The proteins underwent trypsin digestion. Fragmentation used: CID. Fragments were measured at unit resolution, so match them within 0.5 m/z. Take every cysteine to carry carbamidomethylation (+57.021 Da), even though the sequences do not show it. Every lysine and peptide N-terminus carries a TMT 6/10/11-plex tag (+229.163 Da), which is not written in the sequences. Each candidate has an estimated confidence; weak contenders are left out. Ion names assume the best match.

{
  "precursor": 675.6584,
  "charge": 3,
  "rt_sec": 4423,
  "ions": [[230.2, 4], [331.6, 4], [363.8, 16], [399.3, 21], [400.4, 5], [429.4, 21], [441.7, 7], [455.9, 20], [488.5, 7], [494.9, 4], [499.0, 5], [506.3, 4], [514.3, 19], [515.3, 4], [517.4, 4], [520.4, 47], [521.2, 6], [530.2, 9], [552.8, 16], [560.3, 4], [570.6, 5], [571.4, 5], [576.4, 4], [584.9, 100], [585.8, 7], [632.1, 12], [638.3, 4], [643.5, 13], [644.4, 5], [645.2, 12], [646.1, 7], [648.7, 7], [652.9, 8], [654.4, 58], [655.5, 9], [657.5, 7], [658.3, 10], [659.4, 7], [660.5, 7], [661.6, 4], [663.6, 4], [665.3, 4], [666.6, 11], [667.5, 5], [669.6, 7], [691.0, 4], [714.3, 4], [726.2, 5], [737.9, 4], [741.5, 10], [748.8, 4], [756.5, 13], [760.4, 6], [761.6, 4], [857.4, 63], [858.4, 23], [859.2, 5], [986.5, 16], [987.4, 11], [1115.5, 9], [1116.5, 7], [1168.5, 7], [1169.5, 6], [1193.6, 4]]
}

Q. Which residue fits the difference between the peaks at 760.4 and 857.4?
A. The residue mass of proline (P) is 97.1, which matches the gap of 97.0.

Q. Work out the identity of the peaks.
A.
b4++ 363.8
b5++ 399.3
y7++ 429.4
b6++ 455.9
b2 514.3
b2 iso1 515.3
b7++ 520.4
y4 530.2
b8++ 584.9
b14+++ 632.1
y5 645.2
b10++ 691.0
y13++ 756.5
y6 760.4
y6 iso1 761.6
y7 857.4
y7 iso1 858.4
y8 986.5
y8 iso1 987.4
y9 1115.5
y9 iso1 1116.5
b8 1168.5
b8 iso1 1169.5

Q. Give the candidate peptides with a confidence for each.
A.
1. M(+15.99)HPDALEEPDDQNRI (confident)

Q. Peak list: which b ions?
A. b2, b4, b5, b6, b7, b8, b10 and b14.